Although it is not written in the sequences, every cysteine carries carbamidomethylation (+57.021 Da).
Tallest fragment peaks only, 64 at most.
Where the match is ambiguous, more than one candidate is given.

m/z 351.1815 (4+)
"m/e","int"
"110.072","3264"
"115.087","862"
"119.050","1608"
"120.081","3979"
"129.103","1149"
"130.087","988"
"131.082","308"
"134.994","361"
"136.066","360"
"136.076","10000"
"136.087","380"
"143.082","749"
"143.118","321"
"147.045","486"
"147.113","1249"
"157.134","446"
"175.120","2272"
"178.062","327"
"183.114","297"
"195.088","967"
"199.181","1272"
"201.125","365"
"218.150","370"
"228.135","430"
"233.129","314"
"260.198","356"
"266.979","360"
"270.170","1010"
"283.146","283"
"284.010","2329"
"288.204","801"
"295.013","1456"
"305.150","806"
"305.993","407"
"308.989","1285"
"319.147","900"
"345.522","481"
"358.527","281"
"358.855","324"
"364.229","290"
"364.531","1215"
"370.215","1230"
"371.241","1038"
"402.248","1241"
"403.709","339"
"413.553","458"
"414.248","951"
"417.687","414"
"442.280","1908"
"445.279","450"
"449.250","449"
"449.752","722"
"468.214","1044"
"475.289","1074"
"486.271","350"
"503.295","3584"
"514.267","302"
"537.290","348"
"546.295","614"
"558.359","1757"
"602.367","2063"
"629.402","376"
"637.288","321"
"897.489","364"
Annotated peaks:
175.120  y1 +R
288.204  y2 +I
402.248  y3 +N
503.295  y4 +T
602.367  y5 +V
370.215  y6^2 +H
897.489  y8 +SA
449.250  y8^2
345.522  y9^3 +H
546.295  y10^2 +G
364.531  y10^3
413.553  y11^3 +F
486.271  y4-NH3
537.290  y10-H2O^2
283.146  a2
183.114  int VT-H2O
195.088  int GH
201.125  int VT
228.135  int NI
110.072  imm H
120.081  imm F
136.076  imm Y
Rank 1: YFGHSAHVTNIR, confident, 99%
Calculated mass: 1400.6949 Da
Precursor mass error: +1.4 ppm
Share of listed intensity explained: 52%
Bonds covered: 10 of 11
Organism: Homo sapiens
Neutral mass: 1400.697 Da

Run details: Sample: Homo sapiens. The sample was digested using trypsin. For these spectra the fragmentation method was HCD.